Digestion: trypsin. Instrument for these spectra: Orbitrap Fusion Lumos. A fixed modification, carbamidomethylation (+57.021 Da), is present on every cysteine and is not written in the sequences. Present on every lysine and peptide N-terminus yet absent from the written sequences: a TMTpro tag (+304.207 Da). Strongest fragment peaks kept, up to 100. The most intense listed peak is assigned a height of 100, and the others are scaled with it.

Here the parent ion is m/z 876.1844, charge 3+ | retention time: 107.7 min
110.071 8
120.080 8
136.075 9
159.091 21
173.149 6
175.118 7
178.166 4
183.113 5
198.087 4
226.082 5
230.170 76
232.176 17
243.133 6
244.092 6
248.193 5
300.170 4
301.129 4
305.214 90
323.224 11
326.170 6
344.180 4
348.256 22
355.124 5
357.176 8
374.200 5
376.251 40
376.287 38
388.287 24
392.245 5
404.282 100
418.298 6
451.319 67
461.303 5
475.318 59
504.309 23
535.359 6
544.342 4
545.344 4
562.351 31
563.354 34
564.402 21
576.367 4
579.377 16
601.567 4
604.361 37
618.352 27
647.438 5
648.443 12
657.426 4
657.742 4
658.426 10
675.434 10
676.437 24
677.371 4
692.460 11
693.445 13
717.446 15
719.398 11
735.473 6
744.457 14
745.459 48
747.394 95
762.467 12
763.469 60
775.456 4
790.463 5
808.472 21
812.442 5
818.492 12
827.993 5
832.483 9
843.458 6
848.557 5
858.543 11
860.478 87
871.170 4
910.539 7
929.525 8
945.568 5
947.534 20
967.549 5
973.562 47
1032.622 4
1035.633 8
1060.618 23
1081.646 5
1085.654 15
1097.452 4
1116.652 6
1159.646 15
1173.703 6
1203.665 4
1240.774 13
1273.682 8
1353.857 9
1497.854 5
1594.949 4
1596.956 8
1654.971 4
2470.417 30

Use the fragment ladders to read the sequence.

The neutral mass calculated from the precursor m/z 876.1844 and charge 3+ is 2625.531 Da.

y series, read from the C-terminus, beginning at water plus a proton (19.018):
y1 451.319: +432.301 = K(+304.21)
y2 564.402: +113.083 = L/I
y3 693.445: +129.043 = E
y4 808.472: +115.027 = D
y5 1240.774: +432.302 = K(+304.21)
y6 1353.857: +113.083 = L/I
Beyond the last y ion, up to the whole peptide (MH+): 1272.68 = a gap of unknown composition

We read the b series from the N-terminus, starting from a proton (1.007):
b1 376.251: +375.244 = A with the terminal +304.21
b2 504.309: +128.058 = Q
b3 618.352: +114.043 = N
b4 747.394: +129.042 = E
b5 860.478: +113.084 = L/I
b6 973.562: +113.084 = L/I
b7 1159.646: +186.084 = W
b8 1273.682: +114.036 = N

Sequence matched: AQNELIWNIKDELK (theoretical mass 2625.531 Da). The steps do not tell L from I, so the letters chosen there are not shown by the ladders.

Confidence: 0.99
Explained peaks: b(4) 747.39 | cleaved tag 305.21 | b(5) 860.48 | y(1) 451.32 | b(6) 973.56 | b(1) 376.25 | b(3) 618.35 | b(2) 504.31 | a(1) 348.26 | immonium W 159.09 | y(2) 564.40 | y(4) 808.47 | b(7) 1159.65 | y(5) 1240.77 | y(3) 693.45 | y(8)-H2O^2+ 818.49 | a(4) 719.40 | y(3)-H2O 675.43 | a(5) 832.48 | y(6) 1353.86 | internal-NEL 357.18 | b(8) 1273.68 | b(5)-NH3 843.46 | y(4)-H2O 790.46 | a(6) 945.57 | b(11)^2+ 967.55 | internal-NIKD 775.46
Likely co-fragmented peptide: VAEITELIQK [z=2] - b(2) 475.32 | y(2) 579.38 | b(3) 604.36 | y(3) 692.46 | b(4) 717.45 | b(6) 947.53 | y(6) 1035.63 | b(7) 1060.62 | b(8) 1173.70